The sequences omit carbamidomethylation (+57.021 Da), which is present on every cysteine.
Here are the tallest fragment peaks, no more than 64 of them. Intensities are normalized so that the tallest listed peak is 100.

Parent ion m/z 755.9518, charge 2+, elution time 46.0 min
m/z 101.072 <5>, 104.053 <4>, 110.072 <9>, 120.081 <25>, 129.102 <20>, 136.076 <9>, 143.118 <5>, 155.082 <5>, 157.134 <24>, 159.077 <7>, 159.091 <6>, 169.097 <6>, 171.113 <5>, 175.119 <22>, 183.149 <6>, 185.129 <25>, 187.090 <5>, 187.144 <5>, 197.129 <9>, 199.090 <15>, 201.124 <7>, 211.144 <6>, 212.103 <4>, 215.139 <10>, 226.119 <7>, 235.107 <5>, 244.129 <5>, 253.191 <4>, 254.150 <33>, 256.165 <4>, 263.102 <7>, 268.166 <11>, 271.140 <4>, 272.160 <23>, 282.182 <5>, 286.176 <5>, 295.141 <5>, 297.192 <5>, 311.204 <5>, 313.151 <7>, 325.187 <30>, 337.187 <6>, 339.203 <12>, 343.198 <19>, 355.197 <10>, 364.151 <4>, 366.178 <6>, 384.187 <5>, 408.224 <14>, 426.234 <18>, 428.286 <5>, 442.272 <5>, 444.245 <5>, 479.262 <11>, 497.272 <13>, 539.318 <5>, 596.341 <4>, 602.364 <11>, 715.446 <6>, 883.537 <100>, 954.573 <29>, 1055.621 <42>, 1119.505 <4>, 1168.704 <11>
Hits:
1. ALSALTAPALGSVAIR [0.99]
Formula: C67H119N19O20
Calculated mass: 1509.8879 Da
Error: +0.8 ppm
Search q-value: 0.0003
Neutral mass: 1509.889 Da
Peaks accounted for: 143.118 is internal LG-CO | 157.134 is a2+ | 159.077 is internal SA | 169.097 is internal AP | 171.113 is internal LG | 175.119 is y1+ | 185.129 is b2+ | 187.144 is internal LT-CO | 197.129 is internal LT-H2O | 201.124 is internal LS | 215.139 is internal LT | 226.119 is internal GSV-H2O | 244.129 is internal GSV | 254.150 is b3-H2O+ | 268.166 is internal ALT-H2O | 272.160 is b3+ | 282.182 is internal PAL | 286.176 is internal ALT | 325.187 is b4-H2O+ | 339.203 is internal PALG | 343.198 is b4+ | 426.234 is internal PALGS | 442.272 is y9++ | 539.318 is b6-H2O+ | 602.364 is y6+ | 715.446 is y7+ | 883.537 is y9+ | 954.573 is y10+ | 1055.621 is y11+ | 1168.704 is y12+

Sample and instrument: Taxonomy: Macrostomum lignano. The enzyme used for digestion was trypsin. The instrument in this experiment was Q Exactive; ions were fragmented by HCD.